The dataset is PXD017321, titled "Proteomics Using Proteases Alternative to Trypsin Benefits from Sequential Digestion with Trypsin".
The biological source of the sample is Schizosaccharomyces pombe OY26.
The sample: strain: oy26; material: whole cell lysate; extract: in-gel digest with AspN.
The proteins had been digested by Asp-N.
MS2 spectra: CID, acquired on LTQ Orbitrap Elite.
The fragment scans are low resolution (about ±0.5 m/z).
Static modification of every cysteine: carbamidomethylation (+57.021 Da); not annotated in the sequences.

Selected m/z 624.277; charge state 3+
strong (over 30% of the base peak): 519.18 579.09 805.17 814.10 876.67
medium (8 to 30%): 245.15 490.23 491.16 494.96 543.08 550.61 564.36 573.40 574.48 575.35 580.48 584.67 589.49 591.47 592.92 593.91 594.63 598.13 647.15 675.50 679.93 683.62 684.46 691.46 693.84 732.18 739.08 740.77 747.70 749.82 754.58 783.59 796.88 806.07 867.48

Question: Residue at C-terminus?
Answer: T (threonine).

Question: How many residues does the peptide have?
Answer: It contains 15 residues.

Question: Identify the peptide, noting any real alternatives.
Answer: {"DEEGRTYQSNWQKET": "near certain, 99%"}

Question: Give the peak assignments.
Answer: 691.46 (y5), 805.17 (y6), 749.82 (y12++), 814.10 (y13++), 543.08 (y13+++), 245.15 (b2), 490.23 (b8++), 747.70 (b12++), 876.67 (b14++), 867.48 (b14-H2O++), 806.07 (y6 13C)

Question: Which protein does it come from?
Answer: Uncharacterized protein C3D6.13c (SPBC3D6.13c, P87178), residues 537 to 551.